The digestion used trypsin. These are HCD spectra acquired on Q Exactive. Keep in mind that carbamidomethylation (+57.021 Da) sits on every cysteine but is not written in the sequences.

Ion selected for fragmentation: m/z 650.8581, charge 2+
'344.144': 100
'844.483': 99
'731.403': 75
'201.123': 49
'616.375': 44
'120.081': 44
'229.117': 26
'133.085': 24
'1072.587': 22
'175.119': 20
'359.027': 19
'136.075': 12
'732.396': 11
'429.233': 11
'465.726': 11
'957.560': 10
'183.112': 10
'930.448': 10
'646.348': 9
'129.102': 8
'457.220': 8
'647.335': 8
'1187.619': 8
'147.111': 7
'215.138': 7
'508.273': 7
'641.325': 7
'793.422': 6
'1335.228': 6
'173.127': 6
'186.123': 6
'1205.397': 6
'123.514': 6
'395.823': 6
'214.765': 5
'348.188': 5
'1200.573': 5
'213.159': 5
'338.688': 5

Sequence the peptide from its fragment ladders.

The precursor has m/z 650.8581 and charge 2+, which gives a neutral mass of 1299.702 Da.

y series | from C-terminus | start H2O + H+ (19.018):
y1 175.119: +156.101 = R
y? 616.375: +441.256 = residues left unassigned
y? 731.403: +115.028 = D
y? 844.483: +113.080 = L/I
y? 957.560: +113.077 = L/I
y? 1072.587: +115.027 = D
y? 1187.619: +115.032 = D
What remains between the final y ion and the whole peptide (MH+)? 113.09 = L/I

b ladder, starting at 1.007 for a proton, read from the N-terminus:
b2 229.117: +228.110 = a gap that could be D + L/I, or E + V, or M + P
b3 344.144: +115.027 = D
b4 457.220: +113.076 = L/I

These steps get as far as LDDLLD{441.256}R, leaving the gaps open. Each L may be isoleucine.

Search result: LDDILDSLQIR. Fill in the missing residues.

441.256: SLQI, 441.259 by calculation
Peptide mass: 1299.703 Da (calculated).

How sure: confident
Fragment matches: 175.119 y1+; 201.123 a2+; 229.117 b2+; 344.144 b3+; 429.233 a4+; 457.220 b4+; 616.375 y5+; 731.403 y6+; 844.483 y7+; 957.560 y8+; 1072.587 y9+; 1187.619 y10+